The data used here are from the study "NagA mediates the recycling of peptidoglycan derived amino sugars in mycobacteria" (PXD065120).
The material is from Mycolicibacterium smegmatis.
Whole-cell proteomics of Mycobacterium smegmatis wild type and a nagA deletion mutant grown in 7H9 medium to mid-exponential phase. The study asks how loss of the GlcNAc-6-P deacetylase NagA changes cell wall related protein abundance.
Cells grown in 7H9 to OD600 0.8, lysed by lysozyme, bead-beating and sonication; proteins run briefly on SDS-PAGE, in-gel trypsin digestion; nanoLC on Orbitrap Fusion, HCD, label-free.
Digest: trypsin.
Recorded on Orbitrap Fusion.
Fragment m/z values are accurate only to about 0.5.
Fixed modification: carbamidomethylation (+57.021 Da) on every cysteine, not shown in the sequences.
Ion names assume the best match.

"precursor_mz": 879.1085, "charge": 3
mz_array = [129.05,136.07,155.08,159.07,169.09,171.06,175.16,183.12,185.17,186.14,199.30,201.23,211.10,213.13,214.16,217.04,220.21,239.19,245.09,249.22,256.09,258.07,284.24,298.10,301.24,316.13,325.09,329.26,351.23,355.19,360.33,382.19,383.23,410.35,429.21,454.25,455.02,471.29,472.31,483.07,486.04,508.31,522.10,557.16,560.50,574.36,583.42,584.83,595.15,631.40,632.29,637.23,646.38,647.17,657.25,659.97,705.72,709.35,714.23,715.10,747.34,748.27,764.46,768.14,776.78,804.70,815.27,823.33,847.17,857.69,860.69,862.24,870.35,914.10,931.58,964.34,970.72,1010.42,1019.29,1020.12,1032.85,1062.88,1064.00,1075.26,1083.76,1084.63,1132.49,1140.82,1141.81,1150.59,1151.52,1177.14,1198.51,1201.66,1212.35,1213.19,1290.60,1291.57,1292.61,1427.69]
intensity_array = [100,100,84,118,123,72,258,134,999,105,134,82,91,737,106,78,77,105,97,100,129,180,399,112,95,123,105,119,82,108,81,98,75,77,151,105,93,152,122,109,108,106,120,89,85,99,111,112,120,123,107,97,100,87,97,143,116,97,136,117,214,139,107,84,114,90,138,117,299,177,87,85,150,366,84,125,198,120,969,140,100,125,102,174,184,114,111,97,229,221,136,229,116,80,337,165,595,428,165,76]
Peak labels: 175.16 = y1 | 185.17 = a2 | 213.13 = b2 | 217.04 = y3-H2O++ | 284.24 = b3 | 355.19 = b4 | 508.31 = y4 | 637.23 = y5 | 747.34 = y6-H2O | 870.35 = y16++ | 914.10 = y17++ | 964.34 = y8 | 970.72 = y18++ | 1019.29 = y19++ | 1083.76 = y20++ | 1212.35 = y23++ | 1290.60 = y12 | 1291.57 = y12 M+1 | 1427.69 = y13
Peptide: VLAADEPLSLQAHPSAAQAQEGFER
Confidence: 99%
Precursor mass error: -0.0 ppm; Explained intensity: 40%; Backbone bonds with an ion: 14 of 24; Species: Mycolicibacterium smegmatis; Neutral mass: 2634.304 Da; Residues the ladder does not order: V1-L2, L10-A12, P14-A17, Q18-Q20, G22-E24